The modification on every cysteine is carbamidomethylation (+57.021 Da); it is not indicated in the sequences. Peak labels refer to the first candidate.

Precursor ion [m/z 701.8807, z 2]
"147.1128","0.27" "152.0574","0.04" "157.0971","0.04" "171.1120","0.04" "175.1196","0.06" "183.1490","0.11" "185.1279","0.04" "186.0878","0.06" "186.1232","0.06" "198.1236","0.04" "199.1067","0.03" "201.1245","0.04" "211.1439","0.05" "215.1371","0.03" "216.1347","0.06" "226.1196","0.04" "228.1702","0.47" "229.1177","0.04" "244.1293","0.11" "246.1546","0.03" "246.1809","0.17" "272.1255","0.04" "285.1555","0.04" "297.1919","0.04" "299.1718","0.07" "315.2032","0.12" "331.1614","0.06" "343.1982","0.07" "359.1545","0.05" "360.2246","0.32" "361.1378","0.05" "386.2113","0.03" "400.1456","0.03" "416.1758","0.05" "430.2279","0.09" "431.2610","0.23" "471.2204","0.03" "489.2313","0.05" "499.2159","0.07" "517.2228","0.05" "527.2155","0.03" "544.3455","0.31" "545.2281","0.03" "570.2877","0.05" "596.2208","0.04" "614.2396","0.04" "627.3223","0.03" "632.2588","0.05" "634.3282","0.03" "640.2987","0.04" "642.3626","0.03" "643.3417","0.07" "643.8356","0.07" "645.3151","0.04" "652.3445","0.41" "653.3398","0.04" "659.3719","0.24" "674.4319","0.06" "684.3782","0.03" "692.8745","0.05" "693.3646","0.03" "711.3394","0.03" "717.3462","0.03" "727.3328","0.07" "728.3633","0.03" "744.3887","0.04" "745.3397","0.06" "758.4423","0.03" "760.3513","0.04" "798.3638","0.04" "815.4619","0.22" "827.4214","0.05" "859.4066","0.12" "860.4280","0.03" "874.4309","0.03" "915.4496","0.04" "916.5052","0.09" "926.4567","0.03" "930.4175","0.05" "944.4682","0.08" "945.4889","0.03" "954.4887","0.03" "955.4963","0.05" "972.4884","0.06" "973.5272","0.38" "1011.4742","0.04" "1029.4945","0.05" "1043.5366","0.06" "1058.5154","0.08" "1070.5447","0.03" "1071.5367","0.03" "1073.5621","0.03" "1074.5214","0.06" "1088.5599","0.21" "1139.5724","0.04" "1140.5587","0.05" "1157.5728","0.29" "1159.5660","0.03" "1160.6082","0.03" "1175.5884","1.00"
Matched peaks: 147.11: y1 | 157.10: int. GV | 185.13: int. LA | 186.09: int. AN | 198.12: int. KS-H2O | 201.12: int. DL-CO | 211.14: b2-NH3 | 216.13: int. KS | 228.17: b2 | 229.12: int. DL | 246.18: y2 | 272.13: int. GVD | 285.16: int. ANV | 297.19: b3-H2O | 299.17: int. LAN | 315.20: b3 | 331.16: int. KSD | 343.20: y3-NH3 | 360.22: y3 | 361.14: int. SDGT | 430.23: b4 | 431.26: y4 | 544.35: y5 | 570.29: b6-H2O | 643.34: y13-H2O++ | 643.84: y13-NH3++ | 645.32: b7 | 652.34: y13++ | 659.37: y6 | 692.87: p-H2O++ | 693.36: p-NH3++ | 744.39: b8 | 758.44: y7 | 815.46: y8 | 859.41: b9 | 916.51: y9 | 954.49: b10-H2O | 972.49: b10 | 973.53: y10 | 1043.54: b11 | 1070.54: y11-H2O | 1071.54: y11-NH3 | 1088.56: y11 | 1139.57: b12-H2O | 1140.56: b12-NH3 | 1157.57: b12 | 1175.59: y12
Best match: VKSDGTGVDLANVK - secure, 99%
Chemical formula: C59H103N17O22
Calculated monoisotopic mass: 1401.7464 Da
Error: +0.3 ppm
Explained intensity: 73%
Cleavages seen: 13 of 13
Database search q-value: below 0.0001
Neutral mass: 1401.747 Da

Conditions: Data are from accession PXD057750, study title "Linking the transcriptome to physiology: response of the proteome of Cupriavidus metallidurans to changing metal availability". Sample origin: Cupriavidus metallidurans CH34. Sample details: medium: Tris-buffered mineral salt medium with sodium gluconate. Cleaved with trypsin. The instrument in this experiment was Orbitrap Exploris 480; ions were fragmented by HCD.